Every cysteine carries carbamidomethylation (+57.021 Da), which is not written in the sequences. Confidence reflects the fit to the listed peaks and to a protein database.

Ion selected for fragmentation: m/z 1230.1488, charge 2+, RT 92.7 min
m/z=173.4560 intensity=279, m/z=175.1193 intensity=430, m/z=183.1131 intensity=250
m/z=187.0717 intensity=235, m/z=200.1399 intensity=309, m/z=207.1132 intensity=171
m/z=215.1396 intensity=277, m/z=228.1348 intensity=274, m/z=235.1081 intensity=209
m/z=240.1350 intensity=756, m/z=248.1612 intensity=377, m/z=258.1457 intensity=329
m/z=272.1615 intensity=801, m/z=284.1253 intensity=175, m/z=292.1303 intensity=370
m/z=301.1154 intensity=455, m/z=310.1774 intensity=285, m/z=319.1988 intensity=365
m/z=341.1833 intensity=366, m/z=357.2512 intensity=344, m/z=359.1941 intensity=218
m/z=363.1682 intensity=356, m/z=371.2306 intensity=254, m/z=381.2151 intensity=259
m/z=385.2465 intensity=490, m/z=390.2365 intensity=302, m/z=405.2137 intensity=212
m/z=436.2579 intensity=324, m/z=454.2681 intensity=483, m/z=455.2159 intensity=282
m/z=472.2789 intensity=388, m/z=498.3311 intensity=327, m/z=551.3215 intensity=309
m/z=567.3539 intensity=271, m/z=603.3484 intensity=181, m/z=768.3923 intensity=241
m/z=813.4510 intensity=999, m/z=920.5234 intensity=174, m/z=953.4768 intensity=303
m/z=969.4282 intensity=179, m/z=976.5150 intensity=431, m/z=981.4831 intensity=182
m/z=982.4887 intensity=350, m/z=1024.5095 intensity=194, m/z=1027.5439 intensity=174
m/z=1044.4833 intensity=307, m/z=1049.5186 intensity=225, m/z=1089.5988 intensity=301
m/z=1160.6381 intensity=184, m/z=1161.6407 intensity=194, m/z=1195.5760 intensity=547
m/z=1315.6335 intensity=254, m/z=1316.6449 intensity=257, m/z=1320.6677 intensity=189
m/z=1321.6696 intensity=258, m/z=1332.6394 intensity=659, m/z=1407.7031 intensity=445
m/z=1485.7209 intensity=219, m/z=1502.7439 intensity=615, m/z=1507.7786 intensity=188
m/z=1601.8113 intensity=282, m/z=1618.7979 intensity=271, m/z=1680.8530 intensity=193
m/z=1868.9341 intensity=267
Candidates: {"GSIITLSSVVGLHGNAGQTNYAATK": 0.99}
Formula: C106H175N31O36 | Calculated monoisotopic mass: 2458.2816 Da | Matched intensity: 32% | Bonds covered: 13 of 24 | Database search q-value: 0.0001 | Protein: 3-oxoacyl-[acyl-carrier-protein] reductase (fabG, D5RE93) | Species: Fusobacterium nucleatum | Residues the ladder does not order: G1-I3, L6-V9, G11-L12, G14-N15, G17-Q18, T19-Y21, T24-K25
Fragment annotation: 248.1612 y2; 319.1988 y3; 390.2365 y4; 768.3923 y7; 953.4768 y9; 1024.5095 y10; 1195.5760 y12; 1332.6394 y13; 1502.7439 y15; 1601.8113 y16; 258.1457 b3; 371.2306 b4; 472.2789 b5; 1485.7209 y15-NH3; 240.1350 b3-H2O; 454.2681 b5-H2O; 567.3539 b6-H2O

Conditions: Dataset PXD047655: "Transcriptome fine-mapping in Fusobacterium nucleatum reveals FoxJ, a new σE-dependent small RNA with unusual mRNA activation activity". Sample from Fusobacterium nucleatum subsp. nucleatum ATCC 23726. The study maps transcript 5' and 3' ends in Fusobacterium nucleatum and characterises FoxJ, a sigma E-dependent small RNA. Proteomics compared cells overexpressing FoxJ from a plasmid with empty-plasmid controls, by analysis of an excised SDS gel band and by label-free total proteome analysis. Digestion of the proteins employed trypsin. Spectra were acquired by HCD fragmentation; the instrument was Orbitrap Fusion.